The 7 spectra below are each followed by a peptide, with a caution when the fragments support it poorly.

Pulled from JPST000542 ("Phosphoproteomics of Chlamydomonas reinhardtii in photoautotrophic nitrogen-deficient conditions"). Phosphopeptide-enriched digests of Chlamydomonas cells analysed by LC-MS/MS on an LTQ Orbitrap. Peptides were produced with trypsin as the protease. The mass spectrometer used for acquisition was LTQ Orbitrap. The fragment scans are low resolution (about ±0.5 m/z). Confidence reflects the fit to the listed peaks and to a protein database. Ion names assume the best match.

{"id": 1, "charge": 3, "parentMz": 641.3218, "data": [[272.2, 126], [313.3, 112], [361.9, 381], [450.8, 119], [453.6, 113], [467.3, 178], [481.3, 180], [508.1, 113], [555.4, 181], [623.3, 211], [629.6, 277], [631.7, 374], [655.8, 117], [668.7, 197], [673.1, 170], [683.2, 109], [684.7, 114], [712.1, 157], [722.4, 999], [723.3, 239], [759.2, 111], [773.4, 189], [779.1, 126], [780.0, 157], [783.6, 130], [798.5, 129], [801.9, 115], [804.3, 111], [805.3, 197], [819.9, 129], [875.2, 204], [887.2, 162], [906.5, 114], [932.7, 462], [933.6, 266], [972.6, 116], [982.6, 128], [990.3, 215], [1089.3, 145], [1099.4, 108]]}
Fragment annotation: 722.4 y6, 361.9 y6++, 932.7 y8, 779.1 y15++, 780.0 b8, 990.3 b10, 313.3 y5++ or b7-H3PO4++, 481.3 b4 or y14+++, 933.6 y8 isotope
Putative IDs:
  T(ph)PSDAGNGPLPLPSHLLR, probability 65%
  TPS(ph)DAGNGPLPLPSHLLR, probability 25%

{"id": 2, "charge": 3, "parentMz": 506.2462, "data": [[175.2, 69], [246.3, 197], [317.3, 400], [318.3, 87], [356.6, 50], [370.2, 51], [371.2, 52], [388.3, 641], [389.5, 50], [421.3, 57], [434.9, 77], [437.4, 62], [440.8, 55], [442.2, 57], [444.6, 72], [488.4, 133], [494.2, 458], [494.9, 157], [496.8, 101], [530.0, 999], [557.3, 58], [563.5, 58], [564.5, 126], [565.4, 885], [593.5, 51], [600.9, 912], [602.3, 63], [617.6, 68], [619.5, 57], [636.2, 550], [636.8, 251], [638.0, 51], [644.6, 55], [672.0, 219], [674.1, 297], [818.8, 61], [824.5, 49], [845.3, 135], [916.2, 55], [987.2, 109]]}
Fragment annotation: 175.2 y1, 246.3 y2, 317.3 y3, 388.3 y4, 845.3 b10, 916.2 b11, 987.2 b12, 494.2 b12++, 565.4 b14++, 600.9 b15++, 636.2 b16++, 672.0 b17++, 370.2 y4-H2O, 371.2 y4-NH3, 530.0 b13++ or y6
Putative IDs:
  GPAS(ph)PGAVAGAAAAAAAR, probability 90%
Modifications: phosphorylation on S4 | Chemical formula: C60H102N21O23P

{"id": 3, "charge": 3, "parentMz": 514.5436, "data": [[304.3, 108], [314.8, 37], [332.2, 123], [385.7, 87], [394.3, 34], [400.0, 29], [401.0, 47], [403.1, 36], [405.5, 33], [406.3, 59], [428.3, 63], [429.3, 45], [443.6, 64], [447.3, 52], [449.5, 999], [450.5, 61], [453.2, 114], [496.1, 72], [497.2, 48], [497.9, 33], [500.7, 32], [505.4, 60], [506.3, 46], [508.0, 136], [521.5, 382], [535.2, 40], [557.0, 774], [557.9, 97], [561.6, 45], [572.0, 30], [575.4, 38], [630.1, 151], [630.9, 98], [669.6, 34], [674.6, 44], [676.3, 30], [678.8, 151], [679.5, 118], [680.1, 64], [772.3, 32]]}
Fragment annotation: 385.7 y6++, 521.5 y8++, 557.0 y9++, 630.1 y10++, 772.3 b6, 508.0 y9-H3PO4++, 332.2 b3-H3PO4, 403.1 b4-H3PO4
Putative IDs:
  DS(ph)FADRPS(ph)LFAR, probability 99%
Modifications: phosphorylation on S2 and phosphorylation on S8 | Chemical formula: C61H94N18O25P2

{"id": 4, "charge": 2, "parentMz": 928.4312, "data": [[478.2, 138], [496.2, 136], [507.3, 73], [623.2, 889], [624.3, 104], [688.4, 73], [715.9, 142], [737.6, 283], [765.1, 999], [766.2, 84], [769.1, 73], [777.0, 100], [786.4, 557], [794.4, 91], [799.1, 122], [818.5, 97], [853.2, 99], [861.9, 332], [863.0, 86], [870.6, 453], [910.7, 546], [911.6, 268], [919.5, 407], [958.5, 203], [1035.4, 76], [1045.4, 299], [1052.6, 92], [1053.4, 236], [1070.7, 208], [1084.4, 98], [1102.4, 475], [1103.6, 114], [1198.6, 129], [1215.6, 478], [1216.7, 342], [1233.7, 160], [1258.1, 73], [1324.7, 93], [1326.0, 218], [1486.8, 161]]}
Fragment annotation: 623.2 y5, 786.4 y6, 958.5 y8, 1045.4 y9, 1102.4 y10, 1215.6 y11, 1070.7 b11, 1233.7 b12, 688.4 y6-H3PO4, 1084.4 y10-H2O, 1198.6 y11-NH3, 799.1 y15-H2O++, 496.2 b5-NH3, 737.6 b7-NH3, 1052.6 b11-H2O, 1486.8 b15-H3PO4, 919.5 prec-H2O++, 624.3 y5 isotope, 1103.6 y10 isotope, 1216.7 y11 isotope
Putative IDs:
  QLGTLQLGSGDYPSS(ph)PR, probability 75%
  QLGTLQLGSGDYPS(ph)SPR, probability 15%

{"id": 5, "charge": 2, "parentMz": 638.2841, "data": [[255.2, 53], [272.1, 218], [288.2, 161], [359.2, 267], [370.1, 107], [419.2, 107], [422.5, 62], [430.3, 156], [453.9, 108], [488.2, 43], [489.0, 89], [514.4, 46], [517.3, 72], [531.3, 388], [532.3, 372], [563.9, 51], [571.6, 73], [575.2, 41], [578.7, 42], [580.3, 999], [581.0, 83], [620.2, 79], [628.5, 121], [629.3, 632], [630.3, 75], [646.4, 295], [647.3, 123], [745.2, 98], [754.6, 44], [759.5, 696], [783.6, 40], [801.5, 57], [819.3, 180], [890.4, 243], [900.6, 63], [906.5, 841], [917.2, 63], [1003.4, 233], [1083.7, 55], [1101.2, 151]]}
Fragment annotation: 288.2 y2, 359.2 y3, 430.3 y4, 531.3 y5, 646.4 y6, 759.5 y7, 906.5 y8, 453.9 y8++, 255.2 b2, 370.1 b3, 517.3 b4, 745.2 b6, 514.4 y5-NH3, 272.1 b3-H3PO4, 419.2 b4-H3PO4, 819.3 b8-H3PO4, 890.4 b9-H3PO4, 1003.4 b10-H3PO4, 489.0 a4, 629.3 prec-H2O++
Putative IDs:
  SS(ph)DFLDTAALR, probability 60%
  S(ph)SDFLDTAALR, probability 35%

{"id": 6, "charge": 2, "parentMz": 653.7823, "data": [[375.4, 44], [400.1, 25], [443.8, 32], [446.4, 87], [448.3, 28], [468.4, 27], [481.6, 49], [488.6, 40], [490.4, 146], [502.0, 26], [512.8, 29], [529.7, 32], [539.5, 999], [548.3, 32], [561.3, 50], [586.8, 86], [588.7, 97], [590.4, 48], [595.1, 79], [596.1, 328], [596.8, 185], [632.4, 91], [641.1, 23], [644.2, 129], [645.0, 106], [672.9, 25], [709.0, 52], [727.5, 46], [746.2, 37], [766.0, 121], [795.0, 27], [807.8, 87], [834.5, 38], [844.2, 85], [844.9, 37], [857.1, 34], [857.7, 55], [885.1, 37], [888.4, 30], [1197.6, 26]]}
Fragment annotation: none made
Putative IDs: not identified

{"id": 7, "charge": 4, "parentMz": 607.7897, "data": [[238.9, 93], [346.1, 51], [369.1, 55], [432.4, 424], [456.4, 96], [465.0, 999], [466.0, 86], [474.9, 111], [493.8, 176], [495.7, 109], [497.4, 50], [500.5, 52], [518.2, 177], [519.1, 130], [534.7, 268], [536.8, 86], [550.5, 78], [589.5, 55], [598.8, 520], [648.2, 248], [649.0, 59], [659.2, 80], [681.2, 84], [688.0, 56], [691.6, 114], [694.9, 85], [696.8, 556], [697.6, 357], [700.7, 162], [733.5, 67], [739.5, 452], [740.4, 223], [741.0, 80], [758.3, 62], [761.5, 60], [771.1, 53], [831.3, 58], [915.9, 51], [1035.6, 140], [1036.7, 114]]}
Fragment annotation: none made
Putative IDs: unidentified